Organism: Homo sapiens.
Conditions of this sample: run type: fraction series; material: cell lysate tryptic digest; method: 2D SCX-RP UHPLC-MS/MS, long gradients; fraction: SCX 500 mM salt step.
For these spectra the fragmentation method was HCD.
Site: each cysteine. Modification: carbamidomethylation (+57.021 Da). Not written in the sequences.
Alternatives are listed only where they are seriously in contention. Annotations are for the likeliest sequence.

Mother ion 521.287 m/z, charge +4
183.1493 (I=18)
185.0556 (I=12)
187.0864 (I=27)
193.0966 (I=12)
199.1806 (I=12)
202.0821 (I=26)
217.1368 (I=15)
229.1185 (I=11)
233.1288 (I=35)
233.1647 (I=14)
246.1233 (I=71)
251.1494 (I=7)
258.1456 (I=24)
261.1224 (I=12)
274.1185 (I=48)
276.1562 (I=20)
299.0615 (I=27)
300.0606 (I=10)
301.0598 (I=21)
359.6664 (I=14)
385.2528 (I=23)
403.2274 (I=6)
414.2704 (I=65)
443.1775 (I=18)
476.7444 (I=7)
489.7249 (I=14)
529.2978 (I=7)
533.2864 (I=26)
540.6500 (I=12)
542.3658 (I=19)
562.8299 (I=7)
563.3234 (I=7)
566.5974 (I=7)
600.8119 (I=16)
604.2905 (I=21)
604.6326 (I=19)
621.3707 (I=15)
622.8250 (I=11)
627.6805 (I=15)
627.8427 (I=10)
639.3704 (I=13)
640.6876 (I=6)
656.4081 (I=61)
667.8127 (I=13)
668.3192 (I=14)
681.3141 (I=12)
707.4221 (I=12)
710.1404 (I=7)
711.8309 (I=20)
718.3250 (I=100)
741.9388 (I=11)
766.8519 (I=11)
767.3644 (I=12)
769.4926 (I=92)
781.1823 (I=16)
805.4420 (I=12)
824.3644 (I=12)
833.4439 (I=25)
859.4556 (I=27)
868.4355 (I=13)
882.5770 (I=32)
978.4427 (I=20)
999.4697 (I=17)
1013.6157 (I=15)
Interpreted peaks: 185.0556 is b2-NH3, 202.0821 is b2, 385.2528 is y7^2, 414.2704 is y4, 540.6500 is y14^3, 542.3658 is y5, 562.8299 is y10-H2O^2, 563.3234 is y10-NH3^2, 621.3707 is y11^2, 627.6805 is y16^3, 656.4081 is y6, 741.9388 is y13^2, 769.4926 is y7, 824.3644 is b7-NH3, 882.5770 is y8, 1013.6157 is y9
Proposed sequence: SNFNHLQVEMILNKPGLK
Estimated confidence: secure
PTMs: none
Chemical formula: C93H152N26O26S
Monoisotopic mass: 2081.1092 Da
Matched intensity: 32%
Cleavages seen: 10 of 17
From protein: Aldo-keto reductase family 1 member B1 (AKR1B1, P15121)
Observed mass: 2081.119 Da
Residues whose order the peaks leave open: S1-N2, F3-N4, L6-Q7, V8-E9, P15-K18